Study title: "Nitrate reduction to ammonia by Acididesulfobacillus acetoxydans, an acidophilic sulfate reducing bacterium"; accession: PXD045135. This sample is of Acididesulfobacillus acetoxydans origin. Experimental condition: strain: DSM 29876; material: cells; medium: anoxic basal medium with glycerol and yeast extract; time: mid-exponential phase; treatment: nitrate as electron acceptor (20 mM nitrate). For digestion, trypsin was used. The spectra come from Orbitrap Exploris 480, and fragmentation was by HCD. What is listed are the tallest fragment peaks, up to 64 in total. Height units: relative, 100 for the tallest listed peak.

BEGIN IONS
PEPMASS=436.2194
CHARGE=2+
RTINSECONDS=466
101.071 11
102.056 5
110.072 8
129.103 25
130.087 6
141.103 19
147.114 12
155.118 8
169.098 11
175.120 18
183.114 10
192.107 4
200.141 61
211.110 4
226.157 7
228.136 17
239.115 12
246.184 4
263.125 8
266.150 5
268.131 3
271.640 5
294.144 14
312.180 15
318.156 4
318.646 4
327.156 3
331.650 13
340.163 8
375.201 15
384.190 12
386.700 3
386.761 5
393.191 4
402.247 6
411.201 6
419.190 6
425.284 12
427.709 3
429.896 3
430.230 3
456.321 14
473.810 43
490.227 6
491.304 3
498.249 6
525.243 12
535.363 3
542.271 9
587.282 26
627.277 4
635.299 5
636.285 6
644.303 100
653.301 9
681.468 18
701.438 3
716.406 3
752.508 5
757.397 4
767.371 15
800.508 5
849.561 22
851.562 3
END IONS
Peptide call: NLGPDAER
Confidence: 99%
Close rivals: none close
Modifications: none
Formula: C35H58N12O14
Error: +5.4 ppm
Intensity explained: 38%
Order not shown by the fragments: N1-L2, A6-E7
Fragment annotation: {"102.056": "E immonium", "175.120": "y1", "200.141": "a2", "211.110": "b2-17", "228.136": "b2", "268.131": "b3-17", "294.144": "y5^2", "375.201": "y3", "427.709": "parent-17^2", "490.227": "y4", "587.282": "y5", "627.277": "y6-17", "644.303": "y6"}